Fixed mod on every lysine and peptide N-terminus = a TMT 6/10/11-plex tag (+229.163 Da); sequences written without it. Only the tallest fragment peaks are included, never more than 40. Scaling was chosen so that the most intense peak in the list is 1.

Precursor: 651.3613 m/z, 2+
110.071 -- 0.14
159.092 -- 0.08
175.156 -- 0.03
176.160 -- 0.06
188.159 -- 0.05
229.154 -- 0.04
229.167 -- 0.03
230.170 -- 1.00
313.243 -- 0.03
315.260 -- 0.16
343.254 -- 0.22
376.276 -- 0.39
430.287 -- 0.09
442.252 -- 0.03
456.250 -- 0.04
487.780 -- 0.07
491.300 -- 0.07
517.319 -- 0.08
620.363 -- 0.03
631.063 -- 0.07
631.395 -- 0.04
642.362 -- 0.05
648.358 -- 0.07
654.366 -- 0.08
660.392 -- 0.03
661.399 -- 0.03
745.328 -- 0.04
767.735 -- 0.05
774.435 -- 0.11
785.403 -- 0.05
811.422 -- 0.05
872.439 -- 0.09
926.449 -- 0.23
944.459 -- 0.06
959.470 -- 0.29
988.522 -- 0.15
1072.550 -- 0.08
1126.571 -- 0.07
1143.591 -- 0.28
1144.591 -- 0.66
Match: ISSMYDK (firm)
Calculated mass: 1300.7103 Da; Error: -1.7 ppm; Share of listed intensity explained: 56%; From protein: Glycine--tRNA ligase beta subunit (glyS, A0AAP8LWQ1); Residues: 354-360; Precursor neutral mass: 1300.708 Da; Residues whose order the peaks leave open: none
Peak identities: 230.170 -> cleaved tag, 315.260 -> a(1)+, 343.254 -> b(1)+, 376.276 -> y(1)+, 430.287 -> b(2)+, 491.300 -> y(2)+, 517.319 -> b(3)+, 620.363 -> a(4)+, 642.362 -> p-H2O++, 648.358 -> b(4)+, 654.366 -> y(3)+, 785.403 -> y(4)+, 811.422 -> b(5)+, 872.439 -> y(5)+, 926.449 -> b(6)+, 959.470 -> y(6)+

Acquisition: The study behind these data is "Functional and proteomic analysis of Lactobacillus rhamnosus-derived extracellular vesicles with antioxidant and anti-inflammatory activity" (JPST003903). This sample is of Lacticaseibacillus rhamnosus origin. Vesicles lysed in 8 M urea, reduced with DTT, alkylated with iodoacetamide, trypsin digested, C18 desalted, TMT 6-plex labelled and pooled; nano-LC on PepMap C18 50 cm, 180 min gradient, Orbitrap Exploris 480. Sample conditions: strain: BS-Pro-8 (KCTC 15876BP); material: bacterial vesicles (extracellular vesicles and cell-derived vesicles, pooled); method: TMT 6-plex, nano-LC C18, Orbitrap Exploris 480; tmt channels: extracellular vesicles and cell-derived vesicles. The proteins were cleaved with trypsin. Fragmentation technique: HCD.